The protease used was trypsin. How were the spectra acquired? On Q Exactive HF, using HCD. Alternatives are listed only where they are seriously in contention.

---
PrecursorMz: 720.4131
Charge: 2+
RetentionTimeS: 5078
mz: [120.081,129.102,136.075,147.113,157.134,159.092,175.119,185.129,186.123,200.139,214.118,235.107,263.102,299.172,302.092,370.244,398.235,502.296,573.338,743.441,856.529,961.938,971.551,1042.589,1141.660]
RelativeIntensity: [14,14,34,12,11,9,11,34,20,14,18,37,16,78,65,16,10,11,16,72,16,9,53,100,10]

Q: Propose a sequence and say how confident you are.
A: IANVADLGLANAGIK [high]

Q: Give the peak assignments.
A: y11 (1042.589) | b3 (299.172) | y8 (743.441) | y10 (971.551) | b2 (185.129) | int(NV-CO) (186.123) | int(NV) (214.118) | y4-H2O (370.244) | y6 (573.338) | y9 (856.529) | y1-H2O (129.102) | y1 (147.113) | y5 (502.296) | a2 (157.134) | y12 (1141.660) | b4 (398.235)

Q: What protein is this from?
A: Glutathione reductase (BSQ50_11705, A0A3Q8CHZ5, Liquorilactobacillus nagelii), residues 259 to 273.

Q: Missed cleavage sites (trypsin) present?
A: No, none.

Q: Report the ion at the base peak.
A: Assignment for m/z 1042.589: y11, i.e. the last 11 residues (ADLGLANAGIK), charge 1+.